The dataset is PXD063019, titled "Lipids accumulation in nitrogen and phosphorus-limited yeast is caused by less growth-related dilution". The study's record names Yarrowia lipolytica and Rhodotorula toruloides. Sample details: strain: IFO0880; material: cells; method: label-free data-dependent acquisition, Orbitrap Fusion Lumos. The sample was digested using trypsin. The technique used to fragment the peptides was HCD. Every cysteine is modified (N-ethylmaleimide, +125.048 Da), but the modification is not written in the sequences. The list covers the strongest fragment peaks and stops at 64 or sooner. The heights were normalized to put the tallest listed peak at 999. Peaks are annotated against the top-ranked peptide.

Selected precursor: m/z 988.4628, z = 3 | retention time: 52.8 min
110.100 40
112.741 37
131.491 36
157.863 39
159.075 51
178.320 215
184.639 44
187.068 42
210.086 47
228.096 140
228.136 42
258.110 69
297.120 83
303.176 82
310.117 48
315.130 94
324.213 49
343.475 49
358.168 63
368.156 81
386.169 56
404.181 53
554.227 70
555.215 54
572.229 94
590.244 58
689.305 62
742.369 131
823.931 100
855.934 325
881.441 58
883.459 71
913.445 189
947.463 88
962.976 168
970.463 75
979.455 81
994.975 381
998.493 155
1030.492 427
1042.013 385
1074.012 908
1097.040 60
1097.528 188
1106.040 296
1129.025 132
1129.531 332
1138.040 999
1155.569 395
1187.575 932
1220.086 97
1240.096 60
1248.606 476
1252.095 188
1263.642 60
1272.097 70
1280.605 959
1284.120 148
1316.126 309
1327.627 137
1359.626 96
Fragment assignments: 159.075 b2; 228.096 b3-H2O; 228.136 int. VQ; 258.110 int. EQ; 303.176 y2; 315.130 b4-H2O; 386.169 b5-H2O; 404.181 b5; 572.229 b7-H2O; 590.244 b7; 689.305 b8; 742.369 y13 2+; 823.931 y15-CH4SO 2+; 855.934 y15 2+; 881.441 y16-CH4SO 2+; 883.459 y8-CH4SO; 913.445 y16 2+; 947.463 y8; 962.976 y17-CH4SO 2+; 994.975 y17 2+; 998.493 y9-CH4SO; 1030.492 y18 2+; 1042.013 y19-CH4SO 2+; 1074.012 y19 2+; 1106.040 y20-CH4SO 2+; 1129.025 y20-H2O 2+; 1129.531 y20-NH3 2+; 1138.040 y20 2+; 1155.569 y21-CH4SO 2+; 1187.575 y21 2+; 1248.606 y23-CH4SO 2+; 1252.095 y22 2+; 1272.097 y23-NH3 2+; 1280.605 y23 2+; 1284.120 y24-CH4SO 2+; 1316.126 y24 2+; 1327.627 y12; 1359.626 y25 2+
Matches:
- ASSSAGEVQSAYDNLRPAPDM(ox)AISPEQR [95%]
Elemental formula: C122H195N37O47S | Error: -2.1 ppm | Explained intensity: 86% | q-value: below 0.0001 | Taxon: Rhodotorula toruloides | Termini: one end was not made by the enzyme | Order taken from the database: A1-S2, N14-L15, P17-D20, M21-E26, Q27-R28